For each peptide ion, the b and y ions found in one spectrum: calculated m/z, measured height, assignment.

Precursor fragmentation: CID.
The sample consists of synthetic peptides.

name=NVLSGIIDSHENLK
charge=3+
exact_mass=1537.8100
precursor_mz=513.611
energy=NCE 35
#mz,relative abundance,annotation
214.119,68,b2
260.197,2,y2
327.203,24,b3
364.190,3,y6 2+
374.240,2,y3
414.235,10,b4
421.704,10,y7 2+
471.256,3,b5
478.246,24,y8 2+
534.788,9,y9 2+
563.299,44,y10 2+
583.296,4,b11 2+
584.340,4,b6
606.815,140,y11 2+
663.357,1000,y12 2+
696.859,7,b13 2+
697.424,7,b7
712.891,14,y13 2+
727.373,1,y6
842.400,2,y7
955.484,1,y8

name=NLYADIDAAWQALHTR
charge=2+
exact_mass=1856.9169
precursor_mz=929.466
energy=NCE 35
#mz,relative abundance,annotation
276.167,41,y2
391.198,148,b3
413.226,217,y3
462.235,45,b4
526.310,196,y4
527.283,75,y9 2+
577.262,113,b5
597.347,271,y5
641.339,38,y11 2+
690.346,113,b6
698.852,76,y12 2+
725.405,349,y6
734.371,168,y13 2+
805.373,147,b7
815.902,546,y14 2+
872.444,102,y15 2+
876.410,58,b8
911.485,1000,y7
947.447,77,b9
982.522,344,y8
1053.559,400,y9
1133.526,79,b10
1168.586,578,y10
1261.585,58,b11
1281.670,281,y11
1332.622,130,b12
1396.697,194,y12
1445.706,81,b13
1467.734,160,y13
1582.765,110,b14
1630.797,60,y14
1683.812,76,b15

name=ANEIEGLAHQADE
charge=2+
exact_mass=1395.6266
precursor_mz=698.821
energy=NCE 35
#mz,relative abundance,annotation
263.087,144,y2
315.130,142,b3
334.124,24,y3
420.696,4,y8 2+
428.214,140,b4
462.183,74,y4
468.233,17,b9 2+
485.217,12,y9 2+
532.262,36,b10 2+
557.257,182,b5
567.781,138,b11 2+
599.242,303,y5
606.281,93,y11 2+
614.278,47,b6
625.294,1000,b12 2+
663.302,78,y12 2+
670.279,500,y6
727.362,139,b7
783.363,98,y7
798.399,142,b8
840.385,630,y8
935.458,185,b9
969.427,532,y9
1063.517,101,b10
1082.511,179,y10
1134.554,525,b11
1211.554,60,y11
1249.581,94,b12

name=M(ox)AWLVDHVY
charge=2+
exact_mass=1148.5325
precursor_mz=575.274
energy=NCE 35
#mz,relative abundance,annotation
182.081,104,y1
219.080,186,b2
267.121,1,y4 2+
281.150,40,y2
373.198,4,y6 2+
405.159,865,b3
418.208,119,y3
435.202,204,b7 2+
466.237,103,y7 2+
484.737,478,b8 2+
501.756,3,y8 2+
518.243,331,b4
533.235,487,y4
617.312,257,b5
632.304,673,y5
732.339,69,b6
745.388,1000,y6
869.397,147,b7
931.467,640,y7
968.466,247,b8
1002.504,44,y8

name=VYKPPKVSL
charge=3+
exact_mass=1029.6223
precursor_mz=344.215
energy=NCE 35
#mz,relative abundance,annotation
132.102,18,y1
196.121,2,b3 2+
219.134,9,y2
244.647,2,b4 2+
263.139,36,b2
272.179,7,y5 2+
293.173,26,b5 2+
318.202,3,y3
320.705,42,y6 2+
357.221,3,b6 2+
384.753,211,y7 2+
391.234,5,b3
406.755,7,b7 2+
446.297,9,y4
450.271,21,b8 2+
466.284,1000,y8 2+
488.287,4,b4
543.350,16,y5
640.403,247,y6
713.434,3,b6

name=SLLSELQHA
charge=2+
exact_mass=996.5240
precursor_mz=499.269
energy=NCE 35
#mz,relative abundance,annotation
201.123,131,b2
227.114,30,y2
234.632,2,y4 2+
299.153,6,y5 2+
314.207,92,b3
342.669,5,y6 2+
355.172,63,y3
399.211,213,y7 2+
401.239,28,b4
454.745,1000,b8 2+
455.753,140,y8 2+
468.257,121,y4
530.282,26,b5
597.299,82,y5
643.366,35,b6
684.331,276,y6
771.425,19,b7
797.415,298,y7
908.484,17,b8
910.499,1,y8

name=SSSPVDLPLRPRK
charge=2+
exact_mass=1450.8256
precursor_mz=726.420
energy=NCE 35
#mz,relative abundance,annotation
303.214,3,y2
359.156,8,b4
383.756,31,y6 2+
400.267,58,y3
440.298,1000,y7 2+
458.225,9,b5
497.811,20,y8 2+
547.346,4,y9 2+
556.368,17,y4
573.251,81,b6
575.317,36,b11 2+
595.872,47,y10 2+
639.388,77,y11 2+
653.367,224,b12 2+
669.452,25,y5
682.904,19,y12 2+
686.336,54,b7
766.505,63,y6
783.388,4,b8
879.589,168,y7
896.472,8,b9
994.616,9,y8
1052.573,87,b10
1093.684,6,y9
1149.626,9,b11
1190.737,5,y10
1277.769,6,y11
1305.727,6,b12

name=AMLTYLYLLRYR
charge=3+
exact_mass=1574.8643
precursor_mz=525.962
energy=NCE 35
#mz,relative abundance,annotation
175.119,54,y1
203.085,74,b2
247.645,1,y3 2+
304.187,6,y4 2+
316.169,20,b3
338.182,2,y2
360.729,11,y5 2+
417.217,17,b4
442.261,17,y6 2+
494.283,4,y3
498.803,38,y7 2+
580.280,58,b5
580.335,58,y8 2+
607.367,1,y4
619.852,1,b10 2+
630.859,166,y9 2+
687.401,1000,y10 2+
693.364,4,b6
701.384,2,b11 2+
720.452,1,y5
752.921,21,y11 2+
856.427,2,b7
969.511,1,b8
1082.595,1,b9

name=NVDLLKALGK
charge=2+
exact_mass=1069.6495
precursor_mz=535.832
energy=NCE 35
#mz,relative abundance,annotation
204.134,103,y2
214.119,173,b2
315.221,2,y6 2+
317.218,62,y3
329.146,221,b3
342.208,15,b6 2+
371.763,22,y7 2+
377.727,2,b7 2+
388.255,233,y4
429.276,323,y8 2+
434.269,8,b8 2+
442.230,116,b4
478.811,223,y9 2+
516.350,228,y5
555.314,100,b5
629.434,330,y6
683.409,27,b6
742.519,236,y7
754.446,72,b7
857.545,1000,y8
867.530,170,b8
924.551,62,b9
956.614,12,y9

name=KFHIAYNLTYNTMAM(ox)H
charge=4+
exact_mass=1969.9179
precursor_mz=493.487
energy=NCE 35
#mz,relative abundance,annotation
138.415,1,b3 3+
152.060,4,y2 2+
156.077,151,y1
176.109,4,b4 3+
207.118,19,b3 2+
253.099,93,y4 2+
254.143,12,b6 3+
263.660,63,b4 2+
276.171,32,b2
292.157,21,b7 3+
299.179,353,b5 2+
303.112,100,y2
303.622,100,y5 2+
360.644,115,y6 2+
363.534,297,b9 3+
374.149,696,y3
380.711,197,b6 2+
413.230,197,b3
437.732,201,b7 2+
442.175,124,y7 2+
455.903,173,b11 3+
494.274,144,b8 2+
505.190,411,y4
526.314,110,b4
533.266,383,b13 3+
544.798,1000,b9 2+
549.241,32,y9 2+
556.945,719,b14 3+
597.351,271,b5
605.957,216,b15 3+
606.237,216,y5
606.263,216,y10 2+
626.330,475,b10 2+
683.351,789,b11 2+
687.794,54,y11 2+
720.280,125,y6
723.313,28,y12 2+
733.875,711,b12 2+
760.414,56,b6
779.855,8,y13 2+
799.395,16,b13 2+
848.385,38,y14 2+
874.457,36,b7
883.344,41,y7
908.431,1,b15 2+
921.919,2,y15 2+
984.391,4,y8
987.541,13,b8
1088.589,15,b9
1097.475,2,y9
1251.652,1,b10
1365.695,1,b11

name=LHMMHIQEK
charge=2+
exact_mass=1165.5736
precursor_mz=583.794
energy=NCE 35
#mz,relative abundance,annotation
251.150,343,b2
257.119,27,b4 2+
259.153,54,y4 2+
276.155,108,y2
382.191,266,b3
393.202,46,y6 2+
404.214,36,y3
446.220,168,b7 2+
458.723,76,y7 2+
510.741,168,b8 2+
513.231,172,b4
517.298,166,y4
527.252,621,y8 2+
650.290,92,b5
654.357,209,y5
763.374,106,b6
785.397,288,y6
891.433,281,b7
916.438,1000,y7
1020.475,135,b8
1053.497,11,y8

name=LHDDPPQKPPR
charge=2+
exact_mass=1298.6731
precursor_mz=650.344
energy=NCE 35
#mz,relative abundance,annotation
251.150,102,b2
272.172,4,y2
338.158,2,b6 2+
361.719,5,y6 2+
366.177,48,b3
369.224,67,y3
410.245,76,y7 2+
481.204,663,b4
497.319,10,y4
525.272,28,y9 2+
578.257,16,b5
593.802,34,y10 2+
625.378,14,y5
675.310,3,b6
722.431,11,y6
803.368,7,b7
819.484,1000,y7
931.463,51,b8
934.510,33,y8
1028.516,1,b9
1049.537,38,y9
1125.569,4,b10
1186.596,1,y10

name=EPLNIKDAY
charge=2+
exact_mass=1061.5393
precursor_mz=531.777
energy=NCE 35
#mz,relative abundance,annotation
182.081,370,y1
227.103,4,b2
253.118,46,y2
305.166,1,y5 2+
340.187,5,b3
362.187,2,y6 2+
368.145,36,y3
418.729,127,y7 2+
441.240,11,b8 2+
454.230,6,b4
467.256,12,y8 2+
496.240,1000,y4
567.314,13,b5
609.324,259,y5
695.409,4,b6
723.367,233,y6
810.436,4,b7
836.451,35,y7
881.473,35,b8
933.504,2,y8

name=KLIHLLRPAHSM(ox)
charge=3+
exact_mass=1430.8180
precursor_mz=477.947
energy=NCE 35
#mz,relative abundance,annotation
166.053,75,y1
178.139,1,b3 2+
231.094,1,y4 2+
242.186,23,b2
253.085,122,y2
303.210,4,b5 2+
355.270,27,b3
357.671,33,y6 2+
359.752,32,b6 2+
390.144,21,y3
414.213,133,y7 2+
437.803,69,b7 2+
461.181,88,y4
470.755,47,y8 2+
486.329,4,b8 2+
492.329,27,b4
521.848,23,b9 2+
539.285,290,y9 2+
558.234,79,y5
590.377,361,b10 2+
595.827,414,y10 2+
605.413,20,b5
633.893,256,b11 2+
652.369,1000,y11 2+
714.335,29,y6
718.497,28,b6
827.419,45,y7
874.599,4,b7
940.503,41,y8
1042.688,2,b9
1077.562,1,y9